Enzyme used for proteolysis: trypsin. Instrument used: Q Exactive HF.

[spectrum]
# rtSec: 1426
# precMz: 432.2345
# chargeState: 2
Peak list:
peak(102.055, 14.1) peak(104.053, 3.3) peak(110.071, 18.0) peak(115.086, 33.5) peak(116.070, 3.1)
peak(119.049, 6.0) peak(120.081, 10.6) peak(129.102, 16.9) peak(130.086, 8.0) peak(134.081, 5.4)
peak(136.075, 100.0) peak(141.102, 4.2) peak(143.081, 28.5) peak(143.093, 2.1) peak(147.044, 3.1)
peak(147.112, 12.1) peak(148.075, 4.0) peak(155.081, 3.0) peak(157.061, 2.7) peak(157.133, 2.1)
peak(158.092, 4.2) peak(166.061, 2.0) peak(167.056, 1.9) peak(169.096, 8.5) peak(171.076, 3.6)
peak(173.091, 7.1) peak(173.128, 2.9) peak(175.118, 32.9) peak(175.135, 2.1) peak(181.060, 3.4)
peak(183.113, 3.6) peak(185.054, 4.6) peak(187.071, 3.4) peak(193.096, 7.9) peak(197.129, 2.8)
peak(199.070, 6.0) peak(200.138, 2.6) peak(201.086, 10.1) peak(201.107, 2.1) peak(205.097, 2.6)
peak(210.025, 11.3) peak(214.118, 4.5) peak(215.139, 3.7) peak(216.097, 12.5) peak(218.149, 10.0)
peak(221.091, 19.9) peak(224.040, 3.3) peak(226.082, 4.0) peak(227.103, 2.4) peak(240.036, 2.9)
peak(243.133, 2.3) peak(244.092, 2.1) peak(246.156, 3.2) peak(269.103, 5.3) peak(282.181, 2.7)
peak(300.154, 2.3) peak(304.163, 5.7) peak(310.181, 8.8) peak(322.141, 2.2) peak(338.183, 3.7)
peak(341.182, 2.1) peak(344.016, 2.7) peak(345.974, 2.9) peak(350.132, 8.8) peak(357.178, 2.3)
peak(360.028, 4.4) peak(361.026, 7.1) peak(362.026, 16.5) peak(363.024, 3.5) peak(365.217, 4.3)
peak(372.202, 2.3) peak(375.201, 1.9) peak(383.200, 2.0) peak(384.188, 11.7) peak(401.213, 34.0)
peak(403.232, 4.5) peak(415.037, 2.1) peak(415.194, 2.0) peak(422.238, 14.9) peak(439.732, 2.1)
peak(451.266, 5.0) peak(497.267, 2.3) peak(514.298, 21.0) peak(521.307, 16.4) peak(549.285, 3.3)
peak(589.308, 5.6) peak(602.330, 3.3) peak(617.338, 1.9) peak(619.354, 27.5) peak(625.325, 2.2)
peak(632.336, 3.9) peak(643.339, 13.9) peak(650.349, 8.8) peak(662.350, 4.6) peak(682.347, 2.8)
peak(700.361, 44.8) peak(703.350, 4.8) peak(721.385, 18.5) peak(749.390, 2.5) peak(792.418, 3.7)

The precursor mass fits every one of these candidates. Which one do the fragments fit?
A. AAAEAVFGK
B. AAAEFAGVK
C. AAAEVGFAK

Candidate C.

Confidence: confident, 99%
Annotation: 102.06 = imm(E); 115.09 = a(2); 120.08 = imm(F); 129.10 = y(1)-H2O; 130.09 = y(1)-NH3; 143.08 = b(2); 147.11 = y(1); 200.14 = y(2)-H2O; 214.12 = b(3); 218.15 = y(2); 300.15 = AEV internal; 357.18 = AEVG internal; 365.22 = y(3); 375.20 = VGFA internal; 422.24 = y(4); 521.31 = y(5); 632.34 = y(6)-H2O; 650.35 = y(6); 721.39 = y(7); 792.42 = y(8)
Probably mixed in: YGELPER, charge 2, m/z 432.22; its peaks: 175.12 = y(1); 221.09 = b(2); 304.16 = y(2); 350.13 = b(3); 401.21 = y(3); 514.30 = y(4); 643.34 = y(5); 700.36 = y(6)